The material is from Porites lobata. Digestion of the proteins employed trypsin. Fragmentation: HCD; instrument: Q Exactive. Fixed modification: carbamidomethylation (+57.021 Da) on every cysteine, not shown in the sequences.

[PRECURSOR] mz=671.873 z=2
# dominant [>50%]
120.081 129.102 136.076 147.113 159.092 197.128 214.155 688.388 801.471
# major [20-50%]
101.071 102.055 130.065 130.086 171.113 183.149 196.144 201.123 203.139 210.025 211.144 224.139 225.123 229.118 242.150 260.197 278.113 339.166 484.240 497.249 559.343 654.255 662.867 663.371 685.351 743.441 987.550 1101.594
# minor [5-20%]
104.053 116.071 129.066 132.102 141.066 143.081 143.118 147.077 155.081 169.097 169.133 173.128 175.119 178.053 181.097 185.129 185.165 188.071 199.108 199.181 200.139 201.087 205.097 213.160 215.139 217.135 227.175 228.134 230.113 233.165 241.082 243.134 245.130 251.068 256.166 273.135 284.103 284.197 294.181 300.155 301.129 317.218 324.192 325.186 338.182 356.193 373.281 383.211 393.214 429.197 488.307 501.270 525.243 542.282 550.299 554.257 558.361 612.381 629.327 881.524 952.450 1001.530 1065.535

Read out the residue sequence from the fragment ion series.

The neutral mass is 1341.731 Da for the 2+ precursor at m/z 671.873.

Beginning at water plus a proton (19.018), read the y ions from the C-terminus:
y1 147.113: +128.095 = K
y2 260.197: +113.084 = L/I
y3 373.281: +113.084 = L/I
y4 488.307: +115.026 = D
y5 559.343: +71.036 = A
y6 688.388: +129.045 = E
y7 801.471: +113.083 = L/I
y8 987.550: +186.079 = W
y9 1101.594: +114.044 = N
Final y -> MH+: 241.14 = tentatively L/I + Q, order unknown

b ladder, read from the N-terminal end, beginning with a proton (1.007):
b2 242.150: +241.143 = tentatively L/I + Q, order unknown
b3 356.193: +114.043 = N

Reading, N- to C-terminus: [241.143 Da]NWLEADLLK (unresolved stretches are given as masses). Leu and Ile weigh the same, so both are written L.

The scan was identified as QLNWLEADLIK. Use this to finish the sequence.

241.143: QL, 241.143 by calculation
Its calculated mass is 1341.729 Da, and the precursor gives 1341.731.

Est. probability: 0.99
Peak labels:
147.113  y1
260.197  y2
373.281  y3
488.307  y4
559.343  y5
688.388  y6
801.471  y7
987.550  y8
1101.594  y9
242.150  b2
356.193  b3
129.102  y1-H2O
130.086  y1-NH3
224.139  b2-H2O
225.123  b2-NH3
338.182  b3-H2O
339.166  b3-NH3
525.243  b4-NH3
952.450  b8-H2O
1065.535  b9-H2O
101.071  a1
214.155  a2
662.867  precursor-H2O^2
300.155  internal ADL
429.197  internal LEAD
102.055  E immonium
159.092  W immonium
663.371  precursor-H2O^2 isotope